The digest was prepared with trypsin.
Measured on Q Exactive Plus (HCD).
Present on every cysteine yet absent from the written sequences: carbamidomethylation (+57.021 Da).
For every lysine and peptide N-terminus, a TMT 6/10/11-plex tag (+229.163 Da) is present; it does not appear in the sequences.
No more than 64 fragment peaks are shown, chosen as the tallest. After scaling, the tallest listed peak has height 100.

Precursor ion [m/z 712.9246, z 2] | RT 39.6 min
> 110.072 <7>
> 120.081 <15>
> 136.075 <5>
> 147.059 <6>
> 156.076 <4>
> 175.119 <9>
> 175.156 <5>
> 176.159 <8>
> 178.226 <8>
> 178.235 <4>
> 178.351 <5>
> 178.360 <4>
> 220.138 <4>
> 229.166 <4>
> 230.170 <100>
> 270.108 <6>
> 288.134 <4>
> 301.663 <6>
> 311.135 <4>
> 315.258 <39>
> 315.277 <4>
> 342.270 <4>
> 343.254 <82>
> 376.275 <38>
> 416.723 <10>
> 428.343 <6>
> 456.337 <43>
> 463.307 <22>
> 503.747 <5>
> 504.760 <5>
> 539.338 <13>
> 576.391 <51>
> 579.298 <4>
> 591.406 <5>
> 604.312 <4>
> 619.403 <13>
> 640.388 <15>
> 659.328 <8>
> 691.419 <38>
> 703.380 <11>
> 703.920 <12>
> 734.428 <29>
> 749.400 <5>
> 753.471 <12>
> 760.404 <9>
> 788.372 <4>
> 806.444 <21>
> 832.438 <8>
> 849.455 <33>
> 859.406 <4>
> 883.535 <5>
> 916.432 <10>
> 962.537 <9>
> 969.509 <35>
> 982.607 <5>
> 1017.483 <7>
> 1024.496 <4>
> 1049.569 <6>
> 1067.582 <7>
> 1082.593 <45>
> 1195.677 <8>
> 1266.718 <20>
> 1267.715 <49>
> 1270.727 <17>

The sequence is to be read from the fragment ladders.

The precursor m/z of 712.9246 at charge 2+ translates to a neutral mass of 1423.835 Da.

The y ladder begins at 19.018 (water plus a proton) and is read from the C-terminus:
y1 376.275: +357.257 = K(+229.16)
y2 463.307: +87.032 = S
y3 576.391: +113.084 = L/I
y4 691.419: +115.028 = D
y5 806.444: +115.025 = D
y6 969.509: +163.065 = Y
y7 1082.593: +113.084 = L/I
Final y -> MH+: 342.25 = L/I with the terminal +229.16

b series, reading in from the N-terminus, initial value a proton (1.007):
b1 343.254: +342.247 = L/I with the terminal +229.16
b2 456.337: +113.083 = L/I
b3 619.403: +163.066 = Y
b4 734.428: +115.025 = D
b5 849.455: +115.027 = D
b6 962.537: +113.082 = L/I
b7 1049.569: +87.032 = S
Subtract the last b ion from the whole peptide (MH+, less water): 357.26 = K(+229.16)

So the match is IIYDDLSK, and its mass works out to 1423.833 Da. Note that the steps do not separate L from I.

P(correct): 99%
Matched peaks: 230.170 cleaved tag | 343.254 b1 | 576.391 y3 | 1082.593 y7 | 456.337 b2 | 315.258 a1 | 691.419 y4 | 376.275 y1 | 969.509 y6 | 849.455 b5 | 734.428 b4 | 463.307 y2 | 806.444 y5 | 619.403 b3 | 703.920 precursor-H2O++ | 962.537 b6 | 428.343 a2 | 1049.569 b7 | 591.406 a3 | 136.075 immonium Y